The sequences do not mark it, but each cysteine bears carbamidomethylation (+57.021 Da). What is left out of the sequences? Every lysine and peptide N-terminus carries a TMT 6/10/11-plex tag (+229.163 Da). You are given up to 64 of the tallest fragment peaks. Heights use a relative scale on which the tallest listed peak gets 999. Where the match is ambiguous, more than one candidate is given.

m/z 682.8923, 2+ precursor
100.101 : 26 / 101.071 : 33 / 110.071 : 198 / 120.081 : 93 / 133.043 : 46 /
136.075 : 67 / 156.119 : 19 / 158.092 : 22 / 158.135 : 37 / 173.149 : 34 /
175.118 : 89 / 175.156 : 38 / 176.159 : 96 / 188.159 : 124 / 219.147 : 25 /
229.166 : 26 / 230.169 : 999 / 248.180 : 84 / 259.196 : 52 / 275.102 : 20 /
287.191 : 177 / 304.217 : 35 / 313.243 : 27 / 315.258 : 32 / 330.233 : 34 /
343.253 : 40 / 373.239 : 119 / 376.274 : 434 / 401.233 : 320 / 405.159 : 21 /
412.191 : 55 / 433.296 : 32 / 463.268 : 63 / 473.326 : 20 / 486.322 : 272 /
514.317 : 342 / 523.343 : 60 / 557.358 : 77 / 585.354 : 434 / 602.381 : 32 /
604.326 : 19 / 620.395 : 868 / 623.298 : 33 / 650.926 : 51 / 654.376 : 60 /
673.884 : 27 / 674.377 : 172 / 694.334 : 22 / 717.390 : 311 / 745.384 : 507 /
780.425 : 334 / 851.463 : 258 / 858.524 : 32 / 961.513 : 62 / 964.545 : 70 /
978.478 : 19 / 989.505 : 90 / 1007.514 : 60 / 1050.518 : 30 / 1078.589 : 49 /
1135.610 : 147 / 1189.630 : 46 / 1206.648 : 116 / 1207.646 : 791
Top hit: GNLACPFK, probability 99%
Elemental formula: C56[13C]8H103N13[15N]2O15S; Calculated monoisotopic mass: 1363.7688 Da; Error: +0.9 ppm; Share of listed intensity explained: 70%; Bonds covered: 7 of 7; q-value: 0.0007; Protein: Uncharacterized protein (NEMVEDRAFT_v1g248489, A7T1D0); Protein positions: 46-53; Protein's organism: Nematostella vectensis; Precursor neutral mass: 1363.770 Da; Residues the ladder does not order: none
Annotated peaks: 376.274: y1; 523.343: y2; 620.395: y3; 780.425: y4; 851.463: y5; 964.545: y6; 1078.589: y7; 287.191: b1; 401.233: b2; 514.317: b3; 585.354: b4; 745.384: b5; 989.505: b7; 602.381: y3-H2O; 259.196: a1; 373.239: a2; 486.322: a3; 557.358: a4; 717.390: a5; 961.513: a7; 673.884: p-H2O 2+; 674.377: p-NH3 2+; 405.159: int. CPF; 120.081: immonium F; 133.043: immonium C(cam); 230.169: cleaved tag

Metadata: Biological source: Nematostella vectensis. Conditions of this sample: material: decellularized mesoglea (extracellular matrix). Peptides were produced with trypsin as the protease. Acquisition was done on Q Exactive.